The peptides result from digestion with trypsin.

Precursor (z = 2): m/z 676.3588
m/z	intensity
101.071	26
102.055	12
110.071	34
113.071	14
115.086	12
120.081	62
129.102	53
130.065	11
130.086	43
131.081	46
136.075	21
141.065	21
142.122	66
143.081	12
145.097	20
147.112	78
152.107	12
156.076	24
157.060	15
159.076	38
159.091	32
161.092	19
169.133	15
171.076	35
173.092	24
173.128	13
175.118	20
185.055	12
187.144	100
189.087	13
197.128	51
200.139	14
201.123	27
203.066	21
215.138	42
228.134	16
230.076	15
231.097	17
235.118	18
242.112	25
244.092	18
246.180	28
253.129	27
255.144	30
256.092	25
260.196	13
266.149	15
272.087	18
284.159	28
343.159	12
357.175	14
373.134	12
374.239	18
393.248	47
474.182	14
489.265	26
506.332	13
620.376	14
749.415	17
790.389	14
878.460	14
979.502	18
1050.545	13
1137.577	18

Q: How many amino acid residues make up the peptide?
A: 12 residues in total.

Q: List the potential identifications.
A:
1) ITSATEENIFVK - firm

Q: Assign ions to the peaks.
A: 102.055 -> Imm-E | 120.081 -> Imm-F | 129.102 -> y1-H2O+ | 130.086 -> y1-NH3+ | 147.112 -> y1+ | 187.144 -> a2+ | 197.128 -> b2-H2O+ | 215.138 -> b2+ | 246.180 -> y2+ | 284.159 -> b3-H2O+ | 357.175 -> internal ENI | 373.134 -> internal EEN | 393.248 -> y3+ | 474.182 -> internal TEEN | 506.332 -> y4+ | 620.376 -> y5+ | 749.415 -> y6+ | 878.460 -> y7+ | 979.502 -> y8+ | 1050.545 -> y9+ | 1137.577 -> y10+